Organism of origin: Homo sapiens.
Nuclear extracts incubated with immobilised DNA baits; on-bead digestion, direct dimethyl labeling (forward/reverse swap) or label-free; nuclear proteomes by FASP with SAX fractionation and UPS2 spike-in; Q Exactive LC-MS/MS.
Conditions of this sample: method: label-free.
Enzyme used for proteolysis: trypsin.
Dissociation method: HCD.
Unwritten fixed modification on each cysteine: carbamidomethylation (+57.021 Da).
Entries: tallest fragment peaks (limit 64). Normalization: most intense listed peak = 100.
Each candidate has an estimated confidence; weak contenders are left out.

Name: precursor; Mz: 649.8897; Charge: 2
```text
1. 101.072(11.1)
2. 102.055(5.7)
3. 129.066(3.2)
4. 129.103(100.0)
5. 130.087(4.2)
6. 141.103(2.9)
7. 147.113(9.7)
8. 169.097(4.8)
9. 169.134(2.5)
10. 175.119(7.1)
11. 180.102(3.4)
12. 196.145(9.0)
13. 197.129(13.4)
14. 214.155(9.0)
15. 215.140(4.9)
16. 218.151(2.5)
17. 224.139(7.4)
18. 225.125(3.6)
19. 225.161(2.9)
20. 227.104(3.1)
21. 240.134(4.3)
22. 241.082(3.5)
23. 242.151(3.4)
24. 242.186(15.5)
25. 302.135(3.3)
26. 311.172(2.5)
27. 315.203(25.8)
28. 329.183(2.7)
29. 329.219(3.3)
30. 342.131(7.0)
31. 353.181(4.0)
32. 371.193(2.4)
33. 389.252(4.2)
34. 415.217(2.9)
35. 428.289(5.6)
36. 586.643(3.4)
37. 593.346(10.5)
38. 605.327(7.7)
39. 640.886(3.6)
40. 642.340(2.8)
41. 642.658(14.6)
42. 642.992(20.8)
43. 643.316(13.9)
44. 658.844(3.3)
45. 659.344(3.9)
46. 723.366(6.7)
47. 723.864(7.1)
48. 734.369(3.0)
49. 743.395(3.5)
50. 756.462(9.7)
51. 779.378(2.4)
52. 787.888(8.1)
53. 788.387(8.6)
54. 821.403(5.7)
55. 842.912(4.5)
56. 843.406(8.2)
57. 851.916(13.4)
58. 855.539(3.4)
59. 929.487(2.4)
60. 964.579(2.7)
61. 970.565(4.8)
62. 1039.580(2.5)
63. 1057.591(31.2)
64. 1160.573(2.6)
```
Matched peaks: y1 at 147.113, y2 at 218.151, y3 at 315.203, y4 at 428.289, y7 at 756.462, y8 at 855.539, y9 at 970.565, y10 at 1057.591, y11(2+) at 593.346, b2 at 242.186, b3 at 329.219, y1-18 at 129.103, y1-17 at 130.087, y10-18 at 1039.580, b2-17 at 225.161, precursor-18(2+) at 640.886, SDV internal at 302.135, LSQ-18 internal at 311.172, LSQ internal at 329.183, SDVL internal at 415.217, immonium Q at 101.072
Peptide call: LKSDVLSQLPAK (99%)
Molecular formula: C58H103N15O18
Precursor error: +3.3 ppm
Matched intensity: 50%
Measured neutral mass: 1297.765 Da
Residues the ladder does not order: L6-Q8